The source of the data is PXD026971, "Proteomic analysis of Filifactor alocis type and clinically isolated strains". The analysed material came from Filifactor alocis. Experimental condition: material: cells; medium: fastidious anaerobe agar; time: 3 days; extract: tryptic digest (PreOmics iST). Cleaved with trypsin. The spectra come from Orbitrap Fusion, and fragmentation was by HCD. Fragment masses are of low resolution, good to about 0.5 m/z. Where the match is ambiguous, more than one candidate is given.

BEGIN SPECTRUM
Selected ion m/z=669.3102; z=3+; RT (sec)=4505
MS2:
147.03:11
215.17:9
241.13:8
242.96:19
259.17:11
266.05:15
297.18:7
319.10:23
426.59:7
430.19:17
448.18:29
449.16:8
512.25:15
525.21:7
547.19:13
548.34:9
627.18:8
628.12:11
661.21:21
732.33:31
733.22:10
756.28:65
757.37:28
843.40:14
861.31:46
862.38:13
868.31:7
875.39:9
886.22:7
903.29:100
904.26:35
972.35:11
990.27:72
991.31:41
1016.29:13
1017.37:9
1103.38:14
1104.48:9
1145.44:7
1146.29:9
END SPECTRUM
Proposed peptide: HQFVDEFIEEANVEGDK 0.99
Modifications: none
Bonds covered: 13 of 16
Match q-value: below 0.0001
Measured neutral mass: 2004.909 Da
Residues the ladder does not order: H1-Q2, F3-V4, G15-D16
Annotated peaks:
| m/z | ion |
|---|---|
| 147.03 | y1 |
| 266.05 | b2 |
| 319.10 | y3 |
| 430.19 | y4-H2O |
| 448.18 | y4 |
| 449.16 | y4 iso1 |
| 512.25 | b4 |
| 547.19 | y5 |
| 627.18 | b5 |
| 661.21 | y6 |
| 732.33 | y7 |
| 733.22 | y7 iso1 |
| 756.28 | b6 |
| 757.37 | b6 iso1 |
| 861.31 | y8 |
| 862.38 | y8 iso1 |
| 875.39 | a7 |
| 886.22 | b7-NH3 |
| 903.29 | b7 |
| 904.26 | b7 iso1 |
| 972.35 | y9-H2O |
| 990.27 | y9 |
| 991.31 | y9 iso1 |
| 1016.29 | b8 |
| 1017.37 | b8 iso1 |
| 1103.38 | y10 |
| 1104.48 | y10 iso1 |
| 1145.44 | b9 |